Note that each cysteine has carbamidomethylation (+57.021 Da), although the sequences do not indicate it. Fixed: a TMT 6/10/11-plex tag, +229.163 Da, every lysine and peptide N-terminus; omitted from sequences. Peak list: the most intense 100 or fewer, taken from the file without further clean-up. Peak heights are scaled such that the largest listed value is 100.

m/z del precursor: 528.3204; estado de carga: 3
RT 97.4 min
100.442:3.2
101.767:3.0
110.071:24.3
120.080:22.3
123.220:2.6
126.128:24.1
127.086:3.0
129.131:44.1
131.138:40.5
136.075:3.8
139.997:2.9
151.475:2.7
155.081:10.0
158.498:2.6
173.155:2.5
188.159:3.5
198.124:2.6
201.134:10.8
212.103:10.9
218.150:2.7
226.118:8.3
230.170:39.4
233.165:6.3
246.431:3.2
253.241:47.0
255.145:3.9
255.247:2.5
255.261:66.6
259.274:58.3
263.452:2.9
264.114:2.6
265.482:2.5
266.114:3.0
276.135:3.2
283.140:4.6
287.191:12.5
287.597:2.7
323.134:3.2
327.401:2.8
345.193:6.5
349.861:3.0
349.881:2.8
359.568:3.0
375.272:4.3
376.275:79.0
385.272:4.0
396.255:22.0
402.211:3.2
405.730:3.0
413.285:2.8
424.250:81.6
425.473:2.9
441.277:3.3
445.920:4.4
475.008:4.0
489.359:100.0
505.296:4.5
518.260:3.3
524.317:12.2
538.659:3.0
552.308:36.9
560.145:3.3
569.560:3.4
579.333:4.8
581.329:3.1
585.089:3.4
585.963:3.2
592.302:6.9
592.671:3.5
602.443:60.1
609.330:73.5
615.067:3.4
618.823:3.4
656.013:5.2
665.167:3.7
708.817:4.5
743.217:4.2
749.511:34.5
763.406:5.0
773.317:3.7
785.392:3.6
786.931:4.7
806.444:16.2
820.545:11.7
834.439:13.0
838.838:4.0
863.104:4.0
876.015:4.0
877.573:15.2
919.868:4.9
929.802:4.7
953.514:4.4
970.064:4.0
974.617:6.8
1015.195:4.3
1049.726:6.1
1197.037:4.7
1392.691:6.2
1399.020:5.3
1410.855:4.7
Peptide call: GHQGPGAFLIK
Estimated confidence: 0.99
Molecular formula: C68[13C]8H121N17[15N]2O17; Theoretical neutral mass: 1581.9397 Da; Precursor mass error: -0.2 ppm; Bond coverage: 10 of 10; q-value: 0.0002; Source protein: Putative aminopeptidase (A2I5C4); Taxon: Mytilus galloprovincialis; Precursor neutral mass: 1581.939 Da; Order not fixed by the main ion series: none
Explained peaks: immonium H 110.071, immonium F 120.080, tag reporter 126.128, int(GP-CO) 127.086, tag reporter 129.131, tag reporter 131.138, int(GP) 155.081, int(GPG) 212.103, int(PGA) 226.118, whole tag 230.170, int(GAF) 276.135, int(QGP) 283.140, b1 287.191, y1 376.275, a2 396.255, b2 424.250, y2 489.359, a3 524.317, b3 552.308, b4-NH3 592.302, y3 602.443, b4 609.330, y4 749.511, b6 763.406, a7 806.444, y5 820.545, b7 834.439, y6 877.573, y7 974.617

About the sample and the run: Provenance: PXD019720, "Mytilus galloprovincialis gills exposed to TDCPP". Sample: Mytilus galloprovincialis. The sample: run type: fraction series; material: gills; mixed conditions: control, solvent control (acetone) and TDCPP 10 µg/L at 7 and 28 days; extract: high pH reversed-phase peptide fraction; fraction: fraction 7. Proteins were proteolysed with trypsin. The mass spectrometer used for acquisition was LTQ Orbitrap Elite.